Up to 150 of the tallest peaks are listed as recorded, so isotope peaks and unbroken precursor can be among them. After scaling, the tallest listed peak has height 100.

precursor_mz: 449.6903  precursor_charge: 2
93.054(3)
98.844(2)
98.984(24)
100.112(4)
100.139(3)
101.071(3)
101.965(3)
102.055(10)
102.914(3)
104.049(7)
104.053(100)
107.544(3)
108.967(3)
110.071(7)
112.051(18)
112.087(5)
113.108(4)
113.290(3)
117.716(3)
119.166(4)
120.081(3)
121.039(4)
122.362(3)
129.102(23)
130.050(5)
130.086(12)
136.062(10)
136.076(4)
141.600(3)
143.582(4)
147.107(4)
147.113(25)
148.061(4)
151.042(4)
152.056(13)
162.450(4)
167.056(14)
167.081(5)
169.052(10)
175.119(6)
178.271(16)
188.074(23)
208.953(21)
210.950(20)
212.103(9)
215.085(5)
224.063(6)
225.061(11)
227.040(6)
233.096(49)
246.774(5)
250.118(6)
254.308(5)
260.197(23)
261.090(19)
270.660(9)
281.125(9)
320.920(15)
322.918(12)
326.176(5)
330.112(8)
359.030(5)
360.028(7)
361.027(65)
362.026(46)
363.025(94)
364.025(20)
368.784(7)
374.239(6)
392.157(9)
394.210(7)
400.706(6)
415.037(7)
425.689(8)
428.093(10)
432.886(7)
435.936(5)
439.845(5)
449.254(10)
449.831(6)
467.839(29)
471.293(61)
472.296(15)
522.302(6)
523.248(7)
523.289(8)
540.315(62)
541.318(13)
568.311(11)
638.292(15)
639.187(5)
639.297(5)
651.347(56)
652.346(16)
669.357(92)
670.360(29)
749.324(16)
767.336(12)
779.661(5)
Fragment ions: 102.055: E immonium, 104.053: M immonium, 129.102: y1-H2O, 130.086: y1-NH3, 147.113: y1, 212.103: internal PN, 233.096: a2, 260.197: y2, 261.090: b2, 270.660: y5-H3PO4++, 330.112: b3-H3PO4, 374.239: y3, 400.706: precursor-H3PO4++, 428.093: b3, 471.293: y4, 472.296: y4 13C, 540.315: y5-H3PO4, 541.318: y5-H3PO4 13C, 638.292: y5, 639.187: b5, 639.297: y5 13C, 669.357: y6-H3PO4, 670.360: y6-H3PO4 13C, 749.324: y6-H2O, 767.336: y6
Peptide call: MES[Phospho]PNLK
Posterior probability: 0.99
Modified residues: phosphorylation on S3
Molecular formula: C34H60N9O15PS
Share of listed intensity explained: 44%
Bond coverage: 6 of 6
Precursor neutral mass: 897.366 Da
Residues the ladder does not order: none

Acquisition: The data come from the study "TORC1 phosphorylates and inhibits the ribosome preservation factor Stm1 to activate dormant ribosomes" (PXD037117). The study covers Saccharomyces cerevisiae and Homo sapiens. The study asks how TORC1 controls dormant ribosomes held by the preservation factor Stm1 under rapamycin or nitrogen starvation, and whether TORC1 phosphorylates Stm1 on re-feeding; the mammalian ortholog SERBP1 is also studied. Experimental condition: extract: phosphopeptides (Fe(III)-IMAC enrichment). Measurements were performed with Orbitrap Fusion Lumos as the instrument.